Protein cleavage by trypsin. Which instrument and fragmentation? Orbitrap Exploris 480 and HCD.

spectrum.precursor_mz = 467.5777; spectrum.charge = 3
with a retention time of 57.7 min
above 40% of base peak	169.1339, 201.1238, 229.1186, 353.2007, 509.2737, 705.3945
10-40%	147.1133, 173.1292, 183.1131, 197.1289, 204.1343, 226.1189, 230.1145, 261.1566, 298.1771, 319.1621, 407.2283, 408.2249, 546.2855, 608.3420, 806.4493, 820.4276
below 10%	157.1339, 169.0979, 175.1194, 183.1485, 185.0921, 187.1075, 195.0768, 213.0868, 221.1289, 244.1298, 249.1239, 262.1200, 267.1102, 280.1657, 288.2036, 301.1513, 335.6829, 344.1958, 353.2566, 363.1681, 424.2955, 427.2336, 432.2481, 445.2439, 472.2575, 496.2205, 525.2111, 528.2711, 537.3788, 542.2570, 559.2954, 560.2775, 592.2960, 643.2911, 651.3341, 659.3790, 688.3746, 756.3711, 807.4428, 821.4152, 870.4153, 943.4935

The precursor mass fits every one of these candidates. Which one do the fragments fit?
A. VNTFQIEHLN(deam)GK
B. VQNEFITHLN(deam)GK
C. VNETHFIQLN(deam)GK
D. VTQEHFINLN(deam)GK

VTQEHFINLN(deam)GK, choice D. b and y ion matches: 5 for A, 6 for B, 5 for C and 11 for D.

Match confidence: 99%
Fragment annotation: [(201.1238, "b2"), (204.1343, "y2"), (183.1131, "b2-H2O"), (319.1621, "y3"), (147.1133, "y1"), (173.1292, "a2"), (546.2855, "y5"), (806.4493, "y7"), (432.2481, "y4"), (472.2575, "y8²⁺"), (592.2960, "y10-NH3²⁺"), (659.3790, "y6"), (651.3341, "y11²⁺"), (943.4935, "y8"), (496.2205, "internal TQEH"), (301.1513, "y3-H2O"), (187.1075, "y2-NH3"), (363.1681, "b6-NH3²⁺"), (528.2711, "y9-NH3²⁺")]